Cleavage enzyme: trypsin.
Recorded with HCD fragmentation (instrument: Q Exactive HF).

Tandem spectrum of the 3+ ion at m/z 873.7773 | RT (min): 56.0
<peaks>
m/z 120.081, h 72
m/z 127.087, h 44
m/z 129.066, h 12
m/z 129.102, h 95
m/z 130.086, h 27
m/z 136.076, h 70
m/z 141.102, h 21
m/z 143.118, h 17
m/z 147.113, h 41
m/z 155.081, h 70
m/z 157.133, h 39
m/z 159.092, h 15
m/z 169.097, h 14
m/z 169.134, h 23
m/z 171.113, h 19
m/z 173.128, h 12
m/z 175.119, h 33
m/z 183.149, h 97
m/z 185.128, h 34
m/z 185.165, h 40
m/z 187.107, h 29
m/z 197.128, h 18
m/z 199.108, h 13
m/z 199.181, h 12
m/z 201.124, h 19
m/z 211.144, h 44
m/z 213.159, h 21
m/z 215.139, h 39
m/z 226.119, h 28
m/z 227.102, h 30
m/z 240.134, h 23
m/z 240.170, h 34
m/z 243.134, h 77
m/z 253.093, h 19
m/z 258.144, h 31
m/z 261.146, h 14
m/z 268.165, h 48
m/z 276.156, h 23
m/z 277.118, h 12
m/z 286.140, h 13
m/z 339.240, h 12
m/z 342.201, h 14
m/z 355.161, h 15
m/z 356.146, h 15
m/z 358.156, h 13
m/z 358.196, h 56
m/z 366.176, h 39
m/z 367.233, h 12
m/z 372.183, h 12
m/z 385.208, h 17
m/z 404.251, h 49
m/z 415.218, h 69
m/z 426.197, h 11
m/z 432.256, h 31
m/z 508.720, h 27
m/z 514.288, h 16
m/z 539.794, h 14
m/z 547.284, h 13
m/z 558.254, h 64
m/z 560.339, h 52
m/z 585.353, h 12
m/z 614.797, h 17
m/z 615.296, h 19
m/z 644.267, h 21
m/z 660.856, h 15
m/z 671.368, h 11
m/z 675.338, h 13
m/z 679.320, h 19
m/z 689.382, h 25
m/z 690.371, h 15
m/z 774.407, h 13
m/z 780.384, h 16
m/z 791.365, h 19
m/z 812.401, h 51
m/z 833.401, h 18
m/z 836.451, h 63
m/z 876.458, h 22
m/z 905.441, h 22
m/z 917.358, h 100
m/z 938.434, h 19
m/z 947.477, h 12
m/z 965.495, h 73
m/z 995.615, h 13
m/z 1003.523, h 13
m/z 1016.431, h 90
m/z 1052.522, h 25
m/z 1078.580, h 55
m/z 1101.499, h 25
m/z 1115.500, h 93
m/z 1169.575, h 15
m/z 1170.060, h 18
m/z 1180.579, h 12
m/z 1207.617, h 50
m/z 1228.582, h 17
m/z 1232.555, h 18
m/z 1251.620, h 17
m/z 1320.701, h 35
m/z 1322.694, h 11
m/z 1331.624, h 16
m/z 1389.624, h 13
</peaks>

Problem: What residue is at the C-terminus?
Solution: Lysine, K.

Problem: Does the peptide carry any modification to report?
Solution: Modifications to report: none.

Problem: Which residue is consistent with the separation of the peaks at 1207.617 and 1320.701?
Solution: A difference of 113.084 is observed; it matches leucine or isoleucine (L/I), residue mass 113.084.

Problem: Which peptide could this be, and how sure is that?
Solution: IAPPGNYDASDVVLELEFEGVKEK
Confidence: confident

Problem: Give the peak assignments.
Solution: {"immonium F": 120.081, "y1-H2O": 129.102, "y1-NH3": 130.086, "immonium Y": 136.076, "y1": 147.113, "a2": 157.133, "b2": 185.128, "y2-H2O": 258.144, "y2": 276.156, "int EGV": 286.140, "int VLE": 342.201, "int PPGN": 366.176, "y3": 404.251, "y9++": 539.794, "y5": 560.339, "int PPGNYD": 644.267, "y11++": 660.856, "y6-H2O": 671.368, "y6": 689.382, "y22+++": 812.401, "y7": 836.451, "y8-H2O": 947.477, "y8": 965.495, "y9": 1078.580, "y21++": 1169.575, "y10": 1207.617, "y11": 1320.701}